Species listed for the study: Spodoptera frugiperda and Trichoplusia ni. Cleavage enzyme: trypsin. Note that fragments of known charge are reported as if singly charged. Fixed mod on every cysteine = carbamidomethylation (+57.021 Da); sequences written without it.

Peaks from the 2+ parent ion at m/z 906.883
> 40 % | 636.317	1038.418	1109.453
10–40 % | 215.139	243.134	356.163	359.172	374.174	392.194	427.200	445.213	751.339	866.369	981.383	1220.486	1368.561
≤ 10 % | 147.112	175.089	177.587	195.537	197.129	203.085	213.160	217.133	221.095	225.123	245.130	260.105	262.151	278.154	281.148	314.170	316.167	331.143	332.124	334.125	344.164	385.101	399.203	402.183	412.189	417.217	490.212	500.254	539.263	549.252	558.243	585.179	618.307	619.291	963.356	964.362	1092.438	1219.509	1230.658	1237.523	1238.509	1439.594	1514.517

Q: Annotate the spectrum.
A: y1 (147.112) | y2 (278.154) | y3 (392.194) | y4 (539.263) | y5 (636.317) | y6 (751.339) | y7 (866.369) | y8 (981.383) | y9 (1038.418) | y10 (1109.453) | y11 (1237.523) | y12 (1368.561) | y13 (1439.594) | b2 (243.134) | b3 (374.174) | b4 (445.213) | y5-NH3 (619.291) | y8-NH3 (964.362) | y10-NH3 (1092.438) | y11-H2O (1219.509) | y11-NH3 (1220.486) | b2-H2O (225.123) | b3-H2O (356.163) | b4-H2O (427.200) | b5-H2O (558.243) | a2 (215.139) | a4 (417.217) | internal MA-CO (175.089) | internal MA (203.085) | internal LM (245.130) | internal MQ (260.105) | internal LMA (316.167) | internal AMQ (331.143) | internal MAM (334.125) | internal PFN (359.172) | internal AMQA (402.183) | internal PFNM (490.212)

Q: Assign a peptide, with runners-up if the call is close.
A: ELMAMQAGN(+0.98)DDPFNMK, 0.99

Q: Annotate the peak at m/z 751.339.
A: Identity of m/z 751.339: y6 - the last 6 residues (DPFNMK), charge 1+.